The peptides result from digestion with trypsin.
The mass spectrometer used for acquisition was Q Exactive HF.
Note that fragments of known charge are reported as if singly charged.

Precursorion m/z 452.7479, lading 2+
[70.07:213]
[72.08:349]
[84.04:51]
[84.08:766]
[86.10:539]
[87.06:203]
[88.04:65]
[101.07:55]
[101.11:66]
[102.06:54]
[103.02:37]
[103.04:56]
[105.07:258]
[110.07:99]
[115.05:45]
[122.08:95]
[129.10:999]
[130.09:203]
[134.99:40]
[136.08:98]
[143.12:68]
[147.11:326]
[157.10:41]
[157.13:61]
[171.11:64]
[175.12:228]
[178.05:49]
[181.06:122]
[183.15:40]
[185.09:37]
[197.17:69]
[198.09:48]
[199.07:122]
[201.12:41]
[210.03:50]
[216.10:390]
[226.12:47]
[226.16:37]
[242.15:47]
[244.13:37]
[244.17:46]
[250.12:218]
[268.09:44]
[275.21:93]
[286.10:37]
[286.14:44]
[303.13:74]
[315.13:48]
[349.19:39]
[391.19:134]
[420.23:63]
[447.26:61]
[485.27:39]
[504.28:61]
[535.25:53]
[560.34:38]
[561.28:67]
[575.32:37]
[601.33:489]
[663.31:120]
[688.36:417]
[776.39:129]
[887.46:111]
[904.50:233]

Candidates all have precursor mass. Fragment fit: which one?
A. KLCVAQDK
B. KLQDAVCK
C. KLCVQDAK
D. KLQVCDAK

The answer is B.

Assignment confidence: 0.99
Peak assignments: [(72.08, "imm(V)"), (84.04, "imm(Q-NH3)"), (84.08, "imm(K-NH3)"), (86.10, "imm(L/I)"), (88.04, "imm(D)"), (101.07, "imm(Q)"), (101.11, "a1"), (129.10, "y1-H2O"), (130.09, "y1-NH3"), (147.11, "y1"), (250.12, "y2"), (286.14, "internal DAV"), (315.13, "internal QDA"), (349.19, "y3"), (420.23, "y4"), (485.27, "b4"), (535.25, "y5"), (663.31, "y6"), (776.39, "y7")]